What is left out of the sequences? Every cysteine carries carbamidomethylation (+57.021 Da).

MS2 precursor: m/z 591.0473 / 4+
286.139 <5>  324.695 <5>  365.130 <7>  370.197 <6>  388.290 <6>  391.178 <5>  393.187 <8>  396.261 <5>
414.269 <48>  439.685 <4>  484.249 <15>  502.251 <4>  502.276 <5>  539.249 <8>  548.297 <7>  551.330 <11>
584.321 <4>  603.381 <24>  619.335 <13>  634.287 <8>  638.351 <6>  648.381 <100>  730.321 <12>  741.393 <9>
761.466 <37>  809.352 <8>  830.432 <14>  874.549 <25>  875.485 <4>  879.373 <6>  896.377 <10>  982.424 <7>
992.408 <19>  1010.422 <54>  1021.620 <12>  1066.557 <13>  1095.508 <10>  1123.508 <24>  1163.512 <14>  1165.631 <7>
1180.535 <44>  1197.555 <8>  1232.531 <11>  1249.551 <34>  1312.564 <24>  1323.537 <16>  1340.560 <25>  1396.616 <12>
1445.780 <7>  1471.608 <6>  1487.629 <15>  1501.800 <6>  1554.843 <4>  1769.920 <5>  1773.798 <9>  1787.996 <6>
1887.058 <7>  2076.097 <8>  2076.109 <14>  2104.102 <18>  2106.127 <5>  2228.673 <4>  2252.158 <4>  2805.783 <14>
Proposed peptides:
- HIHNCFSNLGCFLLPHPGLK (confidence 99%)
Mods: only the fixed ones; Elemental formula: C107H161N31O26S2; Calculated mass: 2360.1670 Da; Precursor mass error: -2.9 ppm; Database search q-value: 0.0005; Protein match: Atlastin-2 (Atl2, Q6PA06); Neutral mass: 2360.160 Da; Order not shown by the fragments: H1-N4, C5-F6, P17-K20
Peak annotations: 324.695 (y6++) | 365.130 (internal GCF) | 370.197 (b3-H2O) | 396.261 (y4-H2O) | 414.269 (y4) | 439.685 (b7-H2O++) | 502.251 (b4) | 502.276 (internal PHPGL) | 551.330 (y5) | 648.381 (y6) | 761.466 (y7) | 809.352 (b6) | 874.549 (y8) | 896.377 (b7) | 982.424 (a8) | 992.408 (b8-H2O) | 1010.422 (b8) | 1021.620 (y9) | 1095.508 (a9) | 1123.508 (b9) | 1163.512 (b10-NH3) | 1180.535 (b10) | 1312.564 (a11) | 1323.537 (b11-NH3) | 1340.560 (b11) | 1487.629 (b12)

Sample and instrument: Source species: Mus musculus. Sample details: treatment: proximity-dependent biotinylation of Lima1 interactors; extract: anti-biotin antibody enrichment of biotinylated peptides. The peptides come from proteins digested with trypsin. Spectrometer: timsTOF Pro. Fragment m/z values are singly charged equivalents where a charge could be assigned, and as recorded otherwise.